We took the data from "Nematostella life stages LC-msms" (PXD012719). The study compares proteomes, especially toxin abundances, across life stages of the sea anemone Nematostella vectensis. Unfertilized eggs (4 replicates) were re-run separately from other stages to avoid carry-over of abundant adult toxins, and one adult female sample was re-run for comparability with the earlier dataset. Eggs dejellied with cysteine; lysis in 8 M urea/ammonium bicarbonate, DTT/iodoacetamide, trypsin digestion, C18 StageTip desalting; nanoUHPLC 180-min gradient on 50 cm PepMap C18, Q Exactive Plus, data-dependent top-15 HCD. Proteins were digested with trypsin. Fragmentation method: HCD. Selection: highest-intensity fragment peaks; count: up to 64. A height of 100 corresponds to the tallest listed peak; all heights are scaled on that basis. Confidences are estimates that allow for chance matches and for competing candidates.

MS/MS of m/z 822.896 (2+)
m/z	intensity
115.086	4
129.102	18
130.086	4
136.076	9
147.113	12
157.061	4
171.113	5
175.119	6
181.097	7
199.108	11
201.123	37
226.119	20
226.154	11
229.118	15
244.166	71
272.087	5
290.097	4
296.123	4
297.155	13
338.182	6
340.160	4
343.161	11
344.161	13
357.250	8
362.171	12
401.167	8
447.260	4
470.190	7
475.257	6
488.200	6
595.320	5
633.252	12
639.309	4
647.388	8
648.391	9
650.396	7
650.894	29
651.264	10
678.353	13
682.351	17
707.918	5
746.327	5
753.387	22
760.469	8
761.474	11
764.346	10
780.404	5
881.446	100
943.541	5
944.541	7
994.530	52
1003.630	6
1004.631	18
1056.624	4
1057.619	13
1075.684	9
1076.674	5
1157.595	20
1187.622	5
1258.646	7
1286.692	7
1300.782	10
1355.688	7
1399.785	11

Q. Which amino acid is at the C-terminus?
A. R, arginine.

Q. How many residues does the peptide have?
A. 16 residues.

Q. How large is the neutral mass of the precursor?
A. 1643.777 Da, where the mass equals 2 times (m/z − 1.00728).

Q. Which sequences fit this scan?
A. SSDPTYLGAASSAVYR
How sure: almost certain, 99%

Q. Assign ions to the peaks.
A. imm Y 136.076, b2-H2O 157.061, int. LG 171.113, y1 175.119, int. PT-H2O 181.097, int. PT 199.108, b3-H2O 272.087, b3 290.097, y2 338.182, int. PTY-H2O 344.161, int. PTY 362.171, int. SDPT 401.167, b5-H2O 470.190, int. PTYL 475.257, b5 488.200, y5 595.320, b6-H2O 633.252, b6 651.264, y13(2+) 678.353, y6 682.351, b7-H2O 746.327, y7 753.387, b7 764.346, y9 881.446, y10 994.530, y11 1157.595, y12 1258.646, y13 1355.688

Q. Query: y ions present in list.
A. y1, y2, y5, y6, y7, y9, y10, y11, y12 and y13.